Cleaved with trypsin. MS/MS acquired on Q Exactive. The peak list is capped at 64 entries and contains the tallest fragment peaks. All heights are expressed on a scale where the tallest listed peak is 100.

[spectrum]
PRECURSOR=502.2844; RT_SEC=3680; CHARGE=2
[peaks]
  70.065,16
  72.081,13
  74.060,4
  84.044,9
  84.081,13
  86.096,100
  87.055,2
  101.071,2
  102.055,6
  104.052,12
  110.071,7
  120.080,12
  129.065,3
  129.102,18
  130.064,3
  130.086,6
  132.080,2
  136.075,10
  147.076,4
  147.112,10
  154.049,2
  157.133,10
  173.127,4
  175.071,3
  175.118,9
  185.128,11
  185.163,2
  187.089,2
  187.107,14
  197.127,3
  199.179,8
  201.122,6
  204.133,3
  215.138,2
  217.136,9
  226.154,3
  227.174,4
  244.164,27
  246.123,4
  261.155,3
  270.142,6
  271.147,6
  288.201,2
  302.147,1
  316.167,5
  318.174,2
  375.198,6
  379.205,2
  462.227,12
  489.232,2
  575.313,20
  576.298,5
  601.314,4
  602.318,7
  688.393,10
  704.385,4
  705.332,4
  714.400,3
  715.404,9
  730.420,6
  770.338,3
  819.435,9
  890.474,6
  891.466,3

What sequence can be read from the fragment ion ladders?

The precursor ion at m/z 502.2844 carries charge 2+, so its neutral mass is 1002.554 Da.

Here is the y series, read from the C-terminus and starting from water plus a proton (19.018):
y1 147.112: +128.094 = K
y2 204.133: +57.021 = G
y3 261.155: +57.022 = G
y4 318.174: +57.019 = G
y5 375.198: +57.024 = G
y6 462.227: +87.029 = S
y7 575.313: +113.086 = L/I
y8 688.393: +113.080 = L/I
y9 819.435: +131.042 = M
y10 890.474: +71.039 = A
End of the y ladder to MH+: 113.09 = L/I

With a proton (1.007) as the starting point, the b ladder from the N-terminus reads:
b2 185.128: +184.121 = a gap (could be A + L/I, in either order)
b3 316.167: +131.039 = M

The matching sequence is IAMILSGGGGK, which has a calculated mass of 1002.553 Da. The mass differences alone cannot distinguish L from I.

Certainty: 99%
Annotation:
84.08: K-NH3 immonium
86.10: L/I immonium
104.05: M immonium
129.10: y1-H2O
130.09: y1-NH3
147.11: y1
157.13: a2
173.13: int LS-CO
185.13: b2
187.11: y2-NH3
199.18: int IL-CO
201.12: int LS
204.13: y2
227.17: int IL
261.16: y3
316.17: b3
318.17: y4
375.20: y5
462.23: y6
575.31: y7
688.39: y8
819.44: y9
890.47: y10